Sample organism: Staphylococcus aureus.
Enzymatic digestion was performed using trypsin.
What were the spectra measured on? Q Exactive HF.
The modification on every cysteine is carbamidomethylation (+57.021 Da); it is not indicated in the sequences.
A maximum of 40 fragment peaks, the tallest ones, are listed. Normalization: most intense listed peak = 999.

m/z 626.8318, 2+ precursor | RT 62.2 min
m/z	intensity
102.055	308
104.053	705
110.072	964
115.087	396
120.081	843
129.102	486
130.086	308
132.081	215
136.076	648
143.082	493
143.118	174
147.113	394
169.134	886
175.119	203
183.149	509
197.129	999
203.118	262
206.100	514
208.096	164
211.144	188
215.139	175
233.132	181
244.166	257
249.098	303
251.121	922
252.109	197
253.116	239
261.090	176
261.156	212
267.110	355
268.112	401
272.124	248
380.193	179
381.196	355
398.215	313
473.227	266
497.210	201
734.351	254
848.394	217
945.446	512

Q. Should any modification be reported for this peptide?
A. No modification to report.

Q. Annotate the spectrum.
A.
y1+	147.113
y2+	261.156
y3+	398.215
b2+	143.082
b3+	272.124
y1-H2O+	129.102
y1-NH3+	130.086
a2+	115.087
Imm-E	102.055
Imm-H	110.072

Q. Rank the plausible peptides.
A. AAELEDIIHNK
Confidence: high

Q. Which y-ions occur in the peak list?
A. y1, y2 and y3.

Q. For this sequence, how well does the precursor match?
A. A theoretical m/z of 626.8302 puts the error at +2.5 ppm.

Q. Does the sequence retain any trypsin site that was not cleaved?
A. The peptide contains none.